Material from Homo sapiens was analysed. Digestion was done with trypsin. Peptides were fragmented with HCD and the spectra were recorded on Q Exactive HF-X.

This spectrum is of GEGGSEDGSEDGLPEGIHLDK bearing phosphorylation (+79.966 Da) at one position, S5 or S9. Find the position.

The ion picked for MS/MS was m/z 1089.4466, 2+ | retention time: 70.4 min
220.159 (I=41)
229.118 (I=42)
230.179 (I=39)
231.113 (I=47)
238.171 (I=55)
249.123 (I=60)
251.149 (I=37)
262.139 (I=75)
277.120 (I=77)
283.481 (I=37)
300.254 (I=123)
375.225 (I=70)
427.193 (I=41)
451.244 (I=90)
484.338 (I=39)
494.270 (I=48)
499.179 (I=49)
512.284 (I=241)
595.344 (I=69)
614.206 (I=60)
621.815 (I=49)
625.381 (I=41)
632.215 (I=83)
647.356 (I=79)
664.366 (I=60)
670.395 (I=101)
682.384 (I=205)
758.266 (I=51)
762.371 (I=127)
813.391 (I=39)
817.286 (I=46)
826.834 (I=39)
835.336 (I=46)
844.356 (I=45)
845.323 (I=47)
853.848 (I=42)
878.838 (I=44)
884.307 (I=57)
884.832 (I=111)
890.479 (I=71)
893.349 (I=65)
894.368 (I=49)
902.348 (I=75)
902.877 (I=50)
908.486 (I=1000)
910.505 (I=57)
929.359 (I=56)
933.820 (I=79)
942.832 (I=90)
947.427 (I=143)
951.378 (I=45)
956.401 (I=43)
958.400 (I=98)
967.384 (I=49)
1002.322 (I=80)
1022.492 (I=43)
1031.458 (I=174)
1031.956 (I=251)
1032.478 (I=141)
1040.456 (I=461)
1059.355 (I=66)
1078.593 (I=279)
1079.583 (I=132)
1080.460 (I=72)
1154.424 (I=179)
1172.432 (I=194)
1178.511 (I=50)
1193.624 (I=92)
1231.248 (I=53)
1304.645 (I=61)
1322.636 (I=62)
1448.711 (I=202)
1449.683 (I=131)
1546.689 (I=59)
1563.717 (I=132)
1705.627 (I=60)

S9 fits b7 at 632.215 and y14 at 1546.689; the alternative, S5, fails to. Answer: S9 (GEGGSEDGS(ph)EDGLPEGIHLDK).

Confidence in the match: 99%
Marked peaks: 229.118 (int LD) | 251.149 (int IH) | 262.139 (y2) | 375.225 (y3) | 494.270 (y4-H2O) | 499.179 (b6-H2O) | 512.284 (y4) | 614.206 (b7-H2O) | 632.215 (b7) | 647.356 (int PEGIHL) | 664.366 (y6-H2O) | 682.384 (y6) | 758.266 (b9-H3PO4) | 890.479 (y8-H2O) | 893.349 (b18-H2O 2+) | 902.348 (b18 2+) | 908.486 (y8) | 947.427 (y19-H3PO4 2+) | 1002.322 (b11-H3PO4) | 1040.456 (parent-H3PO4 2+) | 1059.355 (b12-H3PO4) | 1078.593 (y10) | 1080.460 (parent-H2O 2+) | 1172.432 (b13-H3PO4) | 1193.624 (y11) | 1304.645 (y12-H2O) | 1322.636 (y12) | 1448.711 (y14-H3PO4) | 1546.689 (y14) | 1563.717 (y15-H3PO4)